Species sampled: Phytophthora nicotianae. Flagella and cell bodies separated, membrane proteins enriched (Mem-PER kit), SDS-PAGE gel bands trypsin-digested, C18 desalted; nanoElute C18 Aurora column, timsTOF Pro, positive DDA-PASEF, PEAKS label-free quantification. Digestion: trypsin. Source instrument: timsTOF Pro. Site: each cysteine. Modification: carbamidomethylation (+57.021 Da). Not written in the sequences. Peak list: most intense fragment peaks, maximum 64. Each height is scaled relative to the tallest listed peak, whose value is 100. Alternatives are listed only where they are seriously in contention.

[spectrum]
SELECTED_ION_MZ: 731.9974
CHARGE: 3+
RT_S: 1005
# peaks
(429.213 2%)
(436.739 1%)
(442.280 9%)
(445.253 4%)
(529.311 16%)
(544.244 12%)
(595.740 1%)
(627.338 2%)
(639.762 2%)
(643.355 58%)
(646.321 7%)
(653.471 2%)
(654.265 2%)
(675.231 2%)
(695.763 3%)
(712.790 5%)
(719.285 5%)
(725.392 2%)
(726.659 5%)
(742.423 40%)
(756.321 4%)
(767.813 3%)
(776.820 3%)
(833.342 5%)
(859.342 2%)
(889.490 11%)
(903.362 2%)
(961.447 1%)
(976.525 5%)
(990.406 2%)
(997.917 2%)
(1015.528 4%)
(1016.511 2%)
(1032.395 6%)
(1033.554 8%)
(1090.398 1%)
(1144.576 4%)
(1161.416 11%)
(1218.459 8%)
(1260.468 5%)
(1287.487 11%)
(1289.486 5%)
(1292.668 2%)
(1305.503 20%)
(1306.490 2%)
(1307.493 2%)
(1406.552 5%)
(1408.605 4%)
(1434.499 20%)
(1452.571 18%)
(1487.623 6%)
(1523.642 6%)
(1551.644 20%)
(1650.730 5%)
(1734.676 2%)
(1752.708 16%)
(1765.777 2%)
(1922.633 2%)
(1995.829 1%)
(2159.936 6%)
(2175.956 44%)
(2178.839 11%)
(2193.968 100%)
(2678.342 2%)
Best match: AKNDDPDM(ox)EEGSFVNSPAVR (prob. 99%)
Calculated monoisotopic mass: 2192.9644 Da
Intensity explained: 72%
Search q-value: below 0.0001
Species: Phytophthora nicotianae
Matched peaks:
- y4, 442.280
- y5 +S, 529.311
- y6 +N, 643.355
- y7 +V, 742.423
- y8 +F, 889.490
- y8++, 445.253
- y9 +S, 976.525
- y10 +G, 1033.554
- y12++ +EE, 646.321
- y15 +PDM(ox), 1650.730
- y16 +D, 1765.777
- y18++ +ND, 997.917
- b4, 429.213
- b5 +D, 544.244
- b7 +PD, 756.321
- b8 +M(ox), 903.362
- b9 +E, 1032.395
- b11 +EG, 1218.459
- b12 +S, 1305.503
- b13 +F, 1452.571
- b14 +V, 1551.644
- b15++ +N, 833.342
- b16 +S, 1752.708
- y7-NH3, 725.392
- y8-NH3++, 436.739
- y10-H2O, 1015.528
- y10-NH3, 1016.511
- y11-H2O, 1144.576
- b12-H2O, 1287.487
- b14-NH3++, 767.813
- b16-H2O, 1734.676
- a14, 1523.642
- parent, 2193.968
- int PDM(ox)EEG, 675.231